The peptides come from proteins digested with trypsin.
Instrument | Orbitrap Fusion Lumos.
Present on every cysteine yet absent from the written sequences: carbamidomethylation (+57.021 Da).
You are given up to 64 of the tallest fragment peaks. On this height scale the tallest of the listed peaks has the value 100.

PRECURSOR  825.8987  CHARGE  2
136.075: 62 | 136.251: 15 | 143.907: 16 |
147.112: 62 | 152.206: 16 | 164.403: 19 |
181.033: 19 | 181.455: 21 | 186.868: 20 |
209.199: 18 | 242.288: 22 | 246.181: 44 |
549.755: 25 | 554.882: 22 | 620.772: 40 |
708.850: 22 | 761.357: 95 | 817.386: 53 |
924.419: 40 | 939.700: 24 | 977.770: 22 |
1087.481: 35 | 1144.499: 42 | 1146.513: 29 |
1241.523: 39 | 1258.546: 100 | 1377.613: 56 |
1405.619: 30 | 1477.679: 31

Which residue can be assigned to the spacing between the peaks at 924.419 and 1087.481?
Spacing 163.062 -> tyrosine (Y), residue mass 163.063.

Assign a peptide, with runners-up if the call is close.
QYRPTDYYGNFVK
Assignment confidence: secure
Also possible: none

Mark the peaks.
mz,ion
147.112,y(1) +K
246.181,y(2) +V
761.357,b(6)
924.419,b(7) +Y
1087.481,b(8) +Y
1144.499,b(9) +G
1258.546,b(10) +N
1405.619,b(11) +F
1241.523,b(10)-NH3
620.772,b(10)-H2O^2+
1377.613,a(11)
817.386,precursor-NH3^2+
136.075,imm. Y